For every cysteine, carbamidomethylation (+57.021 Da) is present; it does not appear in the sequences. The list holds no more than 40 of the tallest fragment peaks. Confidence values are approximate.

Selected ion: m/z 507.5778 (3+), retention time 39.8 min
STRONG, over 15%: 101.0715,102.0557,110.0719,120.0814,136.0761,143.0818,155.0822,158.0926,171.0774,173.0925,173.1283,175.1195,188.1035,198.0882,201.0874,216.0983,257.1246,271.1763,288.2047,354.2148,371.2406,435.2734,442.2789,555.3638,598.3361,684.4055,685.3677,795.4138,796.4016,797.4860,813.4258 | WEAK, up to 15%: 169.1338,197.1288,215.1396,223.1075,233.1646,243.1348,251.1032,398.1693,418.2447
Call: TVIDHWGYTESGR (prob. 0.60)
Precursor neutral mass: 1519.712 Da
Explained peaks: E immonium (102.06); H immonium (110.07); Y immonium (136.08); y(1)-17 (158.09); a(2) (173.13); y(1) (175.12); y(4)-17^2+ (216.10)
Another precursor seems to contribute: AEQSYFLR (2+), giving b(2) (201.09); y(2) (288.20); y(3) (435.27); y(4) (598.34); y(5) (685.37); y(6) (813.43)

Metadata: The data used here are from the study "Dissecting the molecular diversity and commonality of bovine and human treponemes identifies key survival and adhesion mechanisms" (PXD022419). Sample conditions: material: cell pellet. Proteins were digested with trypsin. Data acquired on Q Exactive.